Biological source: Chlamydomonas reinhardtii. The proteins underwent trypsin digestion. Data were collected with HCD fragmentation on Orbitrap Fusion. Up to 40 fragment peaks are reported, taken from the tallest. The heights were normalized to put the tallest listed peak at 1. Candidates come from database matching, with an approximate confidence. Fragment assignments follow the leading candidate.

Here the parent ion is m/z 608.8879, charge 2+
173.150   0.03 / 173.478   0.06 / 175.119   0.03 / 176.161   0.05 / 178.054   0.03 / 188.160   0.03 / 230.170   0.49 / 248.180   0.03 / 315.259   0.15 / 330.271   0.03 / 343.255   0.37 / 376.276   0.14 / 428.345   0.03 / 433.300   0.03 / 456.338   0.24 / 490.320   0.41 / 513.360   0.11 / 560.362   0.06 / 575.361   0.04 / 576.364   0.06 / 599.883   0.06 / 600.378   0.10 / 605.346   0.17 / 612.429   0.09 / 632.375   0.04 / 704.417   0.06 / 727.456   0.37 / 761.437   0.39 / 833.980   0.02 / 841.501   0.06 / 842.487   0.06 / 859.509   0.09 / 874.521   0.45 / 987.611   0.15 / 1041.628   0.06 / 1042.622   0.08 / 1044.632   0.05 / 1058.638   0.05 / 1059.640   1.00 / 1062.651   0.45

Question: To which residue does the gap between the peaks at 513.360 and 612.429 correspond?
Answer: The two peaks differ by 99.069; this matches valine (V), residue mass 99.068.

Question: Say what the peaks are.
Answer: 230.170 [whole tag] | 315.259 [a1] | 343.255 [b1] | 376.276 [y1] | 428.345 [a2] | 456.338 [b2] | 490.320 [y2] | 513.360 [b3] | 599.883 [prec-18^2+] | 600.378 [prec-17^2+] | 605.346 [y3] | 612.429 [b4] | 704.417 [y4] | 727.456 [b5] | 761.437 [y5] | 841.501 [b6] | 874.521 [y6]

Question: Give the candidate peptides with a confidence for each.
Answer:
1. [TMT6plex]-LLGVDNK[TMT6plex] (confidence 0.99)

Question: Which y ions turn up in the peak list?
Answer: y1, y2, y3, y4, y5 and y6.

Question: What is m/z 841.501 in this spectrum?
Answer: The signal at m/z 841.501 is annotated b6: the first 6 residues (LLGVDN), charge 1+.

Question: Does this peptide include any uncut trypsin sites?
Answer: The peptide contains none.

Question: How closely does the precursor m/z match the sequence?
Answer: The error is +1.6 ppm, given a calculated m/z of 608.8869.